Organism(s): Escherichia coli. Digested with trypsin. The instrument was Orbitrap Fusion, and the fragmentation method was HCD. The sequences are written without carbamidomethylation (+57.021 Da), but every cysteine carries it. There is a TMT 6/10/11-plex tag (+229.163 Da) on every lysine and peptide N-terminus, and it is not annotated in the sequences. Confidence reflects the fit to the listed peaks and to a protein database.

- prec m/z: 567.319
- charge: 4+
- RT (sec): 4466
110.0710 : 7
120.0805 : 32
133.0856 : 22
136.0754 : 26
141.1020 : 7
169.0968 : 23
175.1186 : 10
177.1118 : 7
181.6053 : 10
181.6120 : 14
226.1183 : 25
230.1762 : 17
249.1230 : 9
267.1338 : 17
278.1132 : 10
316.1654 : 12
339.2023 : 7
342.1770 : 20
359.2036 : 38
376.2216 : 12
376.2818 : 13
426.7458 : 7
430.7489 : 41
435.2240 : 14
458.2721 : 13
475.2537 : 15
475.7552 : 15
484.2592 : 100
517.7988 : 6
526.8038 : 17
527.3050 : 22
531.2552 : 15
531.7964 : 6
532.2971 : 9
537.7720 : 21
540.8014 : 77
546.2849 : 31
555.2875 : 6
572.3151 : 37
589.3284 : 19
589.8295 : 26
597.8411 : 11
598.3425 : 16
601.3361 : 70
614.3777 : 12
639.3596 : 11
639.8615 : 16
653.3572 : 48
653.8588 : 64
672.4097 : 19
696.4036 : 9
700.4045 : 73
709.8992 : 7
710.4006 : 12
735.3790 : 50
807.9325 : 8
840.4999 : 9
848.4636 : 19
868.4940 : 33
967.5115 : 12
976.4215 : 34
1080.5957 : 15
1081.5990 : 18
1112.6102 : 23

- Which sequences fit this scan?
  AIAEHTDLPQILYNVPSR - 99%

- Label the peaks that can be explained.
  175.1186 [y(1)], 359.2036 [y(3)], 458.2721 [y(4)], 572.3151 [y(5)], 735.3790 [y(6)], 848.4636 [y(7)], 614.3777 [b(4)], 376.2216 [b(5)^2], 426.7458 [b(6)^2], 967.5115 [b(7)], 484.2592 [b(7)^2], 1080.5957 [b(8)], 540.8014 [b(8)^2], 589.3284 [b(9)^2], 653.3572 [b(10)^2], 709.8992 [b(11)^2], 342.1770 [y(3)-NH3], 555.2875 [y(5)-NH3], 475.2537 [b(7)-H2O^2], 531.7964 [b(8)-H2O^2], 339.2023 [internal LPQ], 110.0710 [H immonium], 136.0754 [Y immonium], 475.7552 [b(7)-H2O^2 isotope], 589.8295 [b(9)^2 isotope], 653.8588 [b(10)^2 isotope], 710.4006 [b(11)^2 isotope], 1081.5990 [b(8) isotope]

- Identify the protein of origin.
  4-hydroxy-tetrahydrodipicolinate synthase (dapA, P63944), residues 121 to 138.